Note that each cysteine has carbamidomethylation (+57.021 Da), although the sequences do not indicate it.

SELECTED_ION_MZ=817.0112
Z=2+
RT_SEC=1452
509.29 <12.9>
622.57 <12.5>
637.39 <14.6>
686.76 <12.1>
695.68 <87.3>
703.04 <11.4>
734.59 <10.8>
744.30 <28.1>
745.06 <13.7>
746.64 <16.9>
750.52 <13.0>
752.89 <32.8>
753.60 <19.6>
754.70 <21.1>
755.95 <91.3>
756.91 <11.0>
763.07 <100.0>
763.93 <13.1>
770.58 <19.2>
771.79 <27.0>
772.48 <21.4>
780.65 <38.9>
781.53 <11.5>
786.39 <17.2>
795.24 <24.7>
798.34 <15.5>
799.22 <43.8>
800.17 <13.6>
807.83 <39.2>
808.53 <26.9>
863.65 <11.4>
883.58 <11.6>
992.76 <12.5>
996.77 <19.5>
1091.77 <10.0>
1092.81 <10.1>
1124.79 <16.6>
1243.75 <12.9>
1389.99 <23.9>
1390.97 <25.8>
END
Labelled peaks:
509.29 y4+
637.39 y5+
695.68 b12++
744.30 b13++ or y13-H2O++
750.52 y6+
752.89 y13++
770.58 b7+
807.83 p-H2O++
863.65 y7+
883.58 b8+
992.76 y8+
996.77 b9+
1091.77 y9+
1124.79 b10+
1389.99 b12+
1390.97 b12+ isotope
Best hit: KQTALVELLKHKPK
How sure: 99%
Elemental formula: C75H133N21O19 | Error: -0.5 ppm | Backbone bonds with an ion: 8 of 13 | Protein: Albumin (ALB, P02769) | Neutral mass: 1632.008 Da | Order not fixed by the main ion series: Q2-L5, H11-K12, P13-K14

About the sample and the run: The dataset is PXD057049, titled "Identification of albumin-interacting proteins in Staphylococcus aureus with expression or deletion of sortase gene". Biological source: Staphylococcus aureus. Recorded for this sample: genotype: srtA deletion; treatment: albumin bait; extract: albumin pull-down. Proteins were proteolysed with trypsin. Fragment spectra were generated by CID and measured on LTQ Orbitrap Elite. Fragments were measured at unit resolution, so match them within 0.5 m/z.